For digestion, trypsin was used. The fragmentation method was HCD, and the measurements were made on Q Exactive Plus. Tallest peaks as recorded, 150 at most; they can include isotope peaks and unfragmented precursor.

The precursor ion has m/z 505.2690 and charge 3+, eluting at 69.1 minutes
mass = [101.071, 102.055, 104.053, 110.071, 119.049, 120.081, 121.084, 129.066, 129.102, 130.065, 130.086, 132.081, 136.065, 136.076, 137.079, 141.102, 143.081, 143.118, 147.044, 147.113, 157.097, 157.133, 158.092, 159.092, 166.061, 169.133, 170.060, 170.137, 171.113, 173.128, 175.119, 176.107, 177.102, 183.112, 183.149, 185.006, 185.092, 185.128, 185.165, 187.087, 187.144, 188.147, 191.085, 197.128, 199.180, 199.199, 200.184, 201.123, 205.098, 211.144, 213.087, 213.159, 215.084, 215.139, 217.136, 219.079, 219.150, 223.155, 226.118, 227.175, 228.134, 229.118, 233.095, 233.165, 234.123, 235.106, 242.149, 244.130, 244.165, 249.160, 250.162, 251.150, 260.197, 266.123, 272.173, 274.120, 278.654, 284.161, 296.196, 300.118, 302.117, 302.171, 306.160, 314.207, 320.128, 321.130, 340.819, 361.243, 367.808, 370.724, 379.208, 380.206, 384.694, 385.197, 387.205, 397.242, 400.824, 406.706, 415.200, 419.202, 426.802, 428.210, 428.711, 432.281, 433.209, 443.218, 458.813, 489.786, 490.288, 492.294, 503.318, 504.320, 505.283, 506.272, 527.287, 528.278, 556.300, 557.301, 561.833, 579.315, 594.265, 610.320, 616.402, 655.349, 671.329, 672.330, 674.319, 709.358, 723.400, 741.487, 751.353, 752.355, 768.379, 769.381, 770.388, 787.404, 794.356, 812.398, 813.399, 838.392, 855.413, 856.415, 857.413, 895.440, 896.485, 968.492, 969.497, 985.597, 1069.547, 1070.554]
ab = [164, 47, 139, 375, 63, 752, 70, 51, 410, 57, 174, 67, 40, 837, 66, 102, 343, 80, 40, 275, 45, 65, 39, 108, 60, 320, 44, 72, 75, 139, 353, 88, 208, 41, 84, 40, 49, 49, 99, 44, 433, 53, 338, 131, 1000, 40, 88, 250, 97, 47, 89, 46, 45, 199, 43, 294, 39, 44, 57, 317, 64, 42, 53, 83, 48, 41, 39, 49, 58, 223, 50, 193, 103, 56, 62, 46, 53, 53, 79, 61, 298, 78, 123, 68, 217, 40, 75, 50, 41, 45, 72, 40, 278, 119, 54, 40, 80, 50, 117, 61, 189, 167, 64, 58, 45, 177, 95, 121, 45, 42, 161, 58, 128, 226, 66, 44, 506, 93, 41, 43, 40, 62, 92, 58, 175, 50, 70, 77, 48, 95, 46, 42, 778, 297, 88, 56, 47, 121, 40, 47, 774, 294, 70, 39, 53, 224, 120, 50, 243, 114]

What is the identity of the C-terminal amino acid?
R, that is, arginine.

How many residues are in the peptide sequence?
Length: 13 residues.

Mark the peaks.
y1 +R 175.12, y2 +M 306.16, y3 +H 443.22, y4 +L 556.30, y4++ 278.65, y5 +D 671.33, y6 +P 768.38, y6++ 384.69, y7 +S 855.41, y7++ 428.21, y8 +L 968.49, y9 +T 1069.55, b2 +LL 227.18, b3 +S 314.21, y1-NH3 158.09, y6-NH3 751.35, y7-NH3 838.39, y7-H2O++ 419.20, b3-H2O 296.20, a2 199.18, int TLS-H2O 284.16, int SPD 300.12, int SMT-H2O 302.12, int TLS 302.17, int SMT 320.13, int LSMT 433.21, Imm-M 104.05, Imm-H 110.07, a2 iso1 200.18, int SMT iso1 321.13, y6++ iso1 385.20, y7++ iso1 428.71, y4 iso1 557.30, y5 iso1 672.33, y6-NH3 iso1 752.36, y6 iso1 769.38, y6 iso2 770.39, y7 iso1 856.42, y7 iso2 857.41, y8 iso1 969.50, y9 iso1 1070.55

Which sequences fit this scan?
{"LLSMTLSPDLHMR": "confident, 99%"}

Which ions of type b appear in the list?
b2 and b3.

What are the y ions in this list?
y1, y2, y3, y4, y5, y6, y7, y8 and y9.